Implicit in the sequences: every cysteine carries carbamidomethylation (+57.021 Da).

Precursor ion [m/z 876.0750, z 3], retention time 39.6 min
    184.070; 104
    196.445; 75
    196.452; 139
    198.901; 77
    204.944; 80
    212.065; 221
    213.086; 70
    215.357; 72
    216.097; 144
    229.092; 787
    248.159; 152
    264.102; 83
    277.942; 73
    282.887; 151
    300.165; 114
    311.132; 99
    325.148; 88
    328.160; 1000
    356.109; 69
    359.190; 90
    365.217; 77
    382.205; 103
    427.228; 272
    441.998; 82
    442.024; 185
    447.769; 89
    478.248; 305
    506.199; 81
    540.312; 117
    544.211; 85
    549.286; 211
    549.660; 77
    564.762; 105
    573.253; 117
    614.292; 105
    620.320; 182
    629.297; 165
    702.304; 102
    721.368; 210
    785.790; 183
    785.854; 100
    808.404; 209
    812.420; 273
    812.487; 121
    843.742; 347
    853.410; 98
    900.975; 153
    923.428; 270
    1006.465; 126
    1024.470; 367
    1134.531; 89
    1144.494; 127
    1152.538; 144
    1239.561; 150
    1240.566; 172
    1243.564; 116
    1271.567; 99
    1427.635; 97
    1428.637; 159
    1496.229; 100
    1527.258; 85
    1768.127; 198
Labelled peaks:
248.159 → y2 +TK
478.248 → y4 +TE
549.286 → y5 +A
620.320 → y6 +A
721.368 → y7 +T
808.404 → y8 +S
923.428 → y9 +D
1024.470 → y10 +T
1152.538 → y11 +Q
1239.561 → y12 +S
1427.635 → y14 +ST
229.092 → b2 +NN
328.160 → b3 +V
427.228 → b4 +V
540.312 → b5 +L
359.190 → y3-H2O
1006.465 → y10-H2O
1134.531 → y11-H2O
212.065 → b2-NH3
311.132 → b3-NH3
853.410 → b8-NH3
300.165 → a3
216.097 → SQ internal
1240.566 → y12 isotope
1428.637 → y14 isotope
Ranking:
* NNVVLNSESNGASTSQTDSTAATETK 0.99
PTMs: none
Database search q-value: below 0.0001
Source protein: E3 ubiquitin-protein ligase UHRF (UHRF2, A0A671YCG4)
Location: 251-276
Protein's organism: Sparus aurata
Observed mass: 2625.203 Da

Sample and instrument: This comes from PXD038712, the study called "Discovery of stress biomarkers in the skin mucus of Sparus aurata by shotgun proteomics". Organism(s): Sparus aurata. Recorded for this sample: material: skin mucus; treatment: hypoxia. The proteins had been digested by trypsin. The spectra were recorded on Q Exactive.